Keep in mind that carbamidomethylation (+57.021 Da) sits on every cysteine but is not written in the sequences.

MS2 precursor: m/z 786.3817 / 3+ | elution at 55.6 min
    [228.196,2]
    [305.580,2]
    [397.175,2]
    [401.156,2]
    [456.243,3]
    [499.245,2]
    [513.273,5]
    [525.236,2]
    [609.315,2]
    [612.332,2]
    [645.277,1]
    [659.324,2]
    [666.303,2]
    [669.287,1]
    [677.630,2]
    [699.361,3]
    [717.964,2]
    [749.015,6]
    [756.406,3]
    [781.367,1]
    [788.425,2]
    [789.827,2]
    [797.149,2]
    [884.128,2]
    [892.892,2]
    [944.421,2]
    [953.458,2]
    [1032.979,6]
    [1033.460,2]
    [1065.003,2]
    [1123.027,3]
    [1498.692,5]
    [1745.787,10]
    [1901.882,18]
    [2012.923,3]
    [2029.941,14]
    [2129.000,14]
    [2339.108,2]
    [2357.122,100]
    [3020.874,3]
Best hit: IDVQGVSCHGSAPERGDNAIFK, probability 90%
Intensity explained: 71%; Bonds covered: 6 of 21; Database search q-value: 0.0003; From protein: Uncharacterized protein YgeY (ygeY, P65809); Organism: Escherichia coli; Observed mass: 2356.123 Da
Ions assigned:
m/z 456.243: b4
m/z 609.315: y11(2+)
m/z 612.332: b6
m/z 669.287: int. PERGDN
m/z 699.361: b7
m/z 1065.003: y20(2+)
m/z 1745.787: y16
m/z 1901.882: y18
m/z 2012.923: y19-NH3
m/z 2029.941: y19
m/z 2129.000: y20
m/z 2357.122: precursor

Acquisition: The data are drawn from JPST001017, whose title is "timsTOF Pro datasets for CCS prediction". The sample was obtained from Escherichia coli. Sample conditions: run type: fraction series; extract: tryptic digest, SCX StageTip fractionation; fraction: SCX fraction 1. The protein sample was treated with trypsin for digestion. The mass spectrometer used for acquisition was timsTOF Pro.